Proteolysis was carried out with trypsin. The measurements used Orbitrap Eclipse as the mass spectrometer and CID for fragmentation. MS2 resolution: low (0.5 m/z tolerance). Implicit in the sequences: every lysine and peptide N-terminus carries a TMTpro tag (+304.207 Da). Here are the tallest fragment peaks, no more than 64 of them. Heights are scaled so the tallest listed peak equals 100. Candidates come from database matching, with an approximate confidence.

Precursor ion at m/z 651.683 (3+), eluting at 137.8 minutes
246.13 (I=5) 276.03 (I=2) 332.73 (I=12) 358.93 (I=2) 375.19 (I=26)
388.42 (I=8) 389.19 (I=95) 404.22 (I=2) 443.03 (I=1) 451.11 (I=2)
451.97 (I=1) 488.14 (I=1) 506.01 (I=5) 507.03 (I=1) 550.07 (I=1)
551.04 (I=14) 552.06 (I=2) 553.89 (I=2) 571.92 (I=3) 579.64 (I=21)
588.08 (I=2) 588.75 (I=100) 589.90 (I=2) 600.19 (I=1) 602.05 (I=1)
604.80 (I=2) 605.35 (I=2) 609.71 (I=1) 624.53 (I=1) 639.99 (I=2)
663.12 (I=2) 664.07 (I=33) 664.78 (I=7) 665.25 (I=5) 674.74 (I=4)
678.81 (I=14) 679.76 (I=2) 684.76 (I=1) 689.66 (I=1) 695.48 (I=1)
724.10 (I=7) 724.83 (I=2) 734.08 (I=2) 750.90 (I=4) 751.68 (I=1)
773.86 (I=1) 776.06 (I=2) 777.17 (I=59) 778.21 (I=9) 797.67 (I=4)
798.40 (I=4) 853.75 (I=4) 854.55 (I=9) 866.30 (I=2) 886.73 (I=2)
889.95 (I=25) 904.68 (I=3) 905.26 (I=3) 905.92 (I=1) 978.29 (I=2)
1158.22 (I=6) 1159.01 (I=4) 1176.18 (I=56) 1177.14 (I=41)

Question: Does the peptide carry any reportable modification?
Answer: Yes, modified as follows: oxidation on M2 and oxidation on M11.

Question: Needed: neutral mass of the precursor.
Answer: The value is 1952.027 Da, the product of (m/z − 1.00728) and 3.

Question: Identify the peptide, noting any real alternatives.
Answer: VM(ox)IIPTDEEVM(ox)IAR
Assignment confidence: 99%
Alternatives: none close

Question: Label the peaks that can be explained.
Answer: 506.01 [y4], 734.08 [y6], 978.29 [y8], 1176.18 [y10], 588.75 [y10²⁺], 404.22 [b1], 551.04 [b2], 664.07 [b3], 332.73 [b3²⁺], 777.17 [b4], 389.19 [b4²⁺], 674.74 [b9²⁺], 724.10 [b10²⁺], 797.67 [b11²⁺], 854.55 [b12²⁺], 889.95 [b13²⁺], 579.64 [y10-H2O²⁺], 507.03 [y4 isotope], 552.06 [b2 isotope], 778.21 [b4 isotope], 1177.14 [y10 isotope]

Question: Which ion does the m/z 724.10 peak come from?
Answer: The peak at m/z 724.10 is the ion b10²⁺, which here means the first 10 residues (VMIIPTDEEV), charge 2+.

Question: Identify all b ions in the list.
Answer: b1, b2, b3, b4, b9, b10, b11, b12 and b13.

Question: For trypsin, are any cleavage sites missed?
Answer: None were missed.

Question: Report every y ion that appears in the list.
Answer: y4, y6, y8 and y10.